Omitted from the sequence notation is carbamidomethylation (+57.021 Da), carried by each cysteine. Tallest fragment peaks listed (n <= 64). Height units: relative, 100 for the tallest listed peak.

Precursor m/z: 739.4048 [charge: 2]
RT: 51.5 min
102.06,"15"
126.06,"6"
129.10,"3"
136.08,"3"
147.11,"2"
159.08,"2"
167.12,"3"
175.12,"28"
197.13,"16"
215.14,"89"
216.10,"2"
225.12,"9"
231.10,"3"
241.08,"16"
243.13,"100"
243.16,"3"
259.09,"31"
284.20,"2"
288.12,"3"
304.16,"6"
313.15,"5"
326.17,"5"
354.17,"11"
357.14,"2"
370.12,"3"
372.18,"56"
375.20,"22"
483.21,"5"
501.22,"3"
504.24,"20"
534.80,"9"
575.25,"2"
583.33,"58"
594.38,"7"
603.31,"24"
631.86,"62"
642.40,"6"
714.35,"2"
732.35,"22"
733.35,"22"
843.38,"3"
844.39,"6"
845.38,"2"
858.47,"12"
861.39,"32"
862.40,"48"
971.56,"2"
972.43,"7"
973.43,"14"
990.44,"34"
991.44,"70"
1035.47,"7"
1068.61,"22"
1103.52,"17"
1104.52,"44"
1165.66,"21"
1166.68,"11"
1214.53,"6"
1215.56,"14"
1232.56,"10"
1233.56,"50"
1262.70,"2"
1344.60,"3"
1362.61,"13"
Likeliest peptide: SGAPPPLSEGPIISR - 0.99
Modified residues: none; Chemical formula: C65H108N18O21; Precursor error: +0.9 ppm; Share of listed intensity explained: 21%; Bonds covered: 7 of 14; Protein: Protein Obscurin (Obsc, A8DYP0); Residues: 2830-2844; Species: Drosophila melanogaster
Labelled peaks: 102.06 (immonium E) | 175.12 (y1+) | 216.10 (b3+) | 313.15 (b4+) | 534.80 (y10++) | 583.33 (y11++) | 631.86 (y12++) | 642.40 (y6+) | 858.47 (y8+) | 971.56 (y9+) | 1068.61 (y10+) | 1165.66 (y11+) | 1262.70 (y12+)
Likely also present: IEELEEEVEAER, charge 2, m/z 737.85; its peaks: 243.13 (b2+) | 304.16 (y2+) | 372.18 (b3+) | 375.20 (y3+) | 504.24 (y4+) | 603.31 (y5+) | 732.35 (y6+) | 861.39 (y7+) | 990.44 (y8+) | 1103.52 (y9+) | 1232.56 (y10+)

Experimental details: Biological source: Drosophila melanogaster. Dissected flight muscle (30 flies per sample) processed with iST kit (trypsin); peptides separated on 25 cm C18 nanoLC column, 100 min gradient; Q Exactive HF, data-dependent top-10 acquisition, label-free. The protease here was trypsin. For these measurements the instrument was Q Exactive HF and fragmentation was done by HCD.